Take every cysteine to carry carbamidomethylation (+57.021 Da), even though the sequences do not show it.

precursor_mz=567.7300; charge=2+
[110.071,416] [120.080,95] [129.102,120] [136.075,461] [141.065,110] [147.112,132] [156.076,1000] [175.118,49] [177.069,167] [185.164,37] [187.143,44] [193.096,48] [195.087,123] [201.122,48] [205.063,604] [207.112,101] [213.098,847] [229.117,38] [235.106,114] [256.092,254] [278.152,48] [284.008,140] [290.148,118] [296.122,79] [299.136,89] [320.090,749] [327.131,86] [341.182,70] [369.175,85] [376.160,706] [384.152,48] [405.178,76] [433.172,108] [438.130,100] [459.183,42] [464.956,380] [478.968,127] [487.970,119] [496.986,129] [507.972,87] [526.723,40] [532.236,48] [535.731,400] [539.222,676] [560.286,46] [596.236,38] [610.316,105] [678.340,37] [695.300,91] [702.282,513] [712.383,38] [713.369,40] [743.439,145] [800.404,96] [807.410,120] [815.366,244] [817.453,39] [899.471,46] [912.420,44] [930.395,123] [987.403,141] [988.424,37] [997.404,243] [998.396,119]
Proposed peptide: M[+15.9949]GDLYYYGH
Assignment confidence: 0.99
Modifications: oxidation on M1
Chemical formula: C52H67N11O16S
Matched intensity: 70%
Protein: Protein sel-1 homolog 3 (SEL1L3, Q68CR1)
Residues: 953-961
Taxon: Homo sapiens
Ion assignments: 156.076 = y1; 213.098 = y2; 376.160 = y3; 539.222 = y4; 702.282 = y5; 815.366 = y6; 930.395 = y7; 205.063 = b2; 320.090 = b3; 433.172 = b4; 596.236 = b5; 195.087 = y2-H2O; 141.065 = b2-CH4SO; 256.092 = b3-CH4SO; 369.175 = b4-CH4SO; 532.236 = b5-CH4SO; 695.300 = b6-CH4SO; 177.069 = a2; 405.178 = a4; 535.731 = prec-CH4SO(2+); 201.122 = internal DL-CO; 229.117 = internal DL; 299.136 = internal YY-CO; 327.131 = internal YY; 384.152 = internal YYG; 110.071 = imm. H; 136.075 = imm. Y

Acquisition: Material from Homo sapiens was analysed. The peptide ions were fragmented by HCD.